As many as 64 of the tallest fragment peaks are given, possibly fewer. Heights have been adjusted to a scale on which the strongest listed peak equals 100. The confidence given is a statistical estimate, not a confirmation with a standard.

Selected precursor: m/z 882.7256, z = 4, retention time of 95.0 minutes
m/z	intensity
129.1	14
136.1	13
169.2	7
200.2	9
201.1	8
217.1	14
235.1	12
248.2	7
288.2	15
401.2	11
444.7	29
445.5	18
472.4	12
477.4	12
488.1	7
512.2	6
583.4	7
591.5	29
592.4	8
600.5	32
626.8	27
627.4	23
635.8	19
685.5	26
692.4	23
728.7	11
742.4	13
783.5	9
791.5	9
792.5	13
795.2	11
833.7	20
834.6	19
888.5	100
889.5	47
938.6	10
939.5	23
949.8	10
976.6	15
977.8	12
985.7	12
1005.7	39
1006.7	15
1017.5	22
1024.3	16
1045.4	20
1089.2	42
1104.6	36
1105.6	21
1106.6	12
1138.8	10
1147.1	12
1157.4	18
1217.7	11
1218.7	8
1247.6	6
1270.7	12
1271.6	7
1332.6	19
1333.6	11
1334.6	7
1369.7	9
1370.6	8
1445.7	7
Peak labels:
- 248.2: y2
- 477.4: y4
- 692.4: y6
- 791.5: y7
- 888.5: y8
- 444.7: y8++
- 1017.5: y9
- 1104.6: y10
- 1217.7: y11
- 1332.6: y12
- 1445.7: y13
- 217.1: b2
- 288.2: b3
- 401.2: b4
- 472.4: b5
- 600.5: b12++
- 1270.7: b13
- 635.8: b13++
- 1369.7: b14
- 685.5: b14++
- 742.4: b15++
- 792.5: b16++
- 985.7: b20++
- 129.1: y1-H2O
- 583.4: b6-NH3
- 976.6: b20-H2O++
- 1147.1: b23-H2O++
- 889.5: y8 13C
- 1105.6: y10 13C
- 1218.7: y11 13C
- 1271.6: b13 13C
- 1333.6: y12 13C
- 1370.6: b14 13C
Leading candidate: SEAIAKPVTSNTAVLTTGLDLLDLSEPVSQTQTK (0.99)
Modified residues: none
Mass error: +3.3 ppm
Share of listed intensity explained: 56%
Bond coverage: 20 of 33
Protein match: PEX5-related protein (Pex5l, F8SLQ1)
Precursor neutral mass: 3526.873 Da

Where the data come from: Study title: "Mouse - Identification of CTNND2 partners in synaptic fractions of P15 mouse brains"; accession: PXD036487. Sample from Mus musculus. The sample: strain: Swiss; material: brain synaptic membrane fraction; time: postnatal day 15. The digesting enzyme was trypsin. The instrument was Orbitrap Fusion, and the fragmentation method was HCD. Fragments were measured at unit resolution, so match them within 0.5 m/z.